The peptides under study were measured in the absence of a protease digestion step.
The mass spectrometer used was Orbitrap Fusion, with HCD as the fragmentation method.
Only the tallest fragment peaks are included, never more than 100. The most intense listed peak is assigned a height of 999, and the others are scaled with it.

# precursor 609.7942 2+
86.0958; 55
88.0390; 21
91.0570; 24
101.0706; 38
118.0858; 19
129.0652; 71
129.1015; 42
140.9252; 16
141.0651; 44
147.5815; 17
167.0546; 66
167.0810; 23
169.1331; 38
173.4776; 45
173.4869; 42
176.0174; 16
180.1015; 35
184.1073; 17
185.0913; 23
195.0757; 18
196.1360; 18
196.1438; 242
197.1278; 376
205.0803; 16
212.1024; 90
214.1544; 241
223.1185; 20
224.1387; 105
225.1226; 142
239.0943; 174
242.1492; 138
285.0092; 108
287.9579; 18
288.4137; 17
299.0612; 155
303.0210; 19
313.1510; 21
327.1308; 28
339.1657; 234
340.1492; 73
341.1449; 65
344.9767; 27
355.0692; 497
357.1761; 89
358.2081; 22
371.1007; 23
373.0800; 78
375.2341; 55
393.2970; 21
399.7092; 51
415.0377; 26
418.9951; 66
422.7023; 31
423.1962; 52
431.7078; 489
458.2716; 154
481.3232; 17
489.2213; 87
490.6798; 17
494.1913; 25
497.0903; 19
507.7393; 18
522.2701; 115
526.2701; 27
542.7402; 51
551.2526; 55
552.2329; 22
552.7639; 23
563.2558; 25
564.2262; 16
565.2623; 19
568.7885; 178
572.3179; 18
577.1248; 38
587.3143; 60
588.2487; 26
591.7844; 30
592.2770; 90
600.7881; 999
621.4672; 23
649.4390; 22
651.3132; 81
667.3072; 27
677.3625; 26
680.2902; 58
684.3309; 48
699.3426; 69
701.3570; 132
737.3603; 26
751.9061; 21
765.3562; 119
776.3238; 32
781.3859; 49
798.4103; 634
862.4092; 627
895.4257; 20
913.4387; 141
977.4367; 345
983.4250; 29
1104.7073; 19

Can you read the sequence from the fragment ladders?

A neutral mass of 1217.574 Da follows from the precursor at m/z 609.7942 with charge 2+.

y ladder from the C-terminus, baseline water + proton = 19.018:
y1 118.0858: +99.0680 = V
y3 375.2341: +257.1483 = possibly E + K, or R + T
y4 522.2701: +147.0360 = M(+15.99)
y5 651.3132: +129.0431 = E
y6 765.3562: +114.0430 = N
y7 862.4092: +97.0530 = P
y8 977.4367: +115.0275 = D
Spacing between the final y ion and MH+: 241.14 = possibly L/I + Q

Reading the b ions from the N-terminus, with a proton (1.007) as the start:
b2 242.1492: +241.1419 = possibly L/I + Q
b3 357.1761: +115.0269 = D

What the steps support is <241.1419>DPNEM[Oxidation]<257.1483>V; they leave the rest open.

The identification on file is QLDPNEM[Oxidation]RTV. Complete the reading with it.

241.1419 Da is QL, whose residues add up to 241.143.
257.1483 Da is RT, whose residues add up to 257.149.
Calculated mass 1217.571 Da; observed 1217.574 Da.

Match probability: 99%
Peaks accounted for:
mz,ion
118.09,y1
375.23,y3
522.27,y4
651.31,y5
765.36,y6
862.41,y7
431.71,y7 2+
977.44,y8
489.22,y8 2+
242.15,b2
357.18,b3
551.25,b9 2+
358.21,y3-NH3
458.27,y4-CH4SO
587.31,y5-CH4SO
701.36,y6-CH4SO
798.41,y7-CH4SO
399.71,y7-CH4SO 2+
422.70,y7-H2O 2+
423.20,y7-NH3 2+
913.44,y8-CH4SO
224.14,b2-H2O
225.12,b2-NH3
339.17,b3-H2O
340.15,b3-NH3
680.29,b6-NH3
983.43,b8-NH3
542.74,b9-NH3 2+
101.07,a1
214.15,a2
600.79,p-H2O 2+
184.11,internal PN-CO
212.10,internal PN
327.13,internal DPN
341.14,internal PNE
86.10,immonium L/I
88.04,immonium D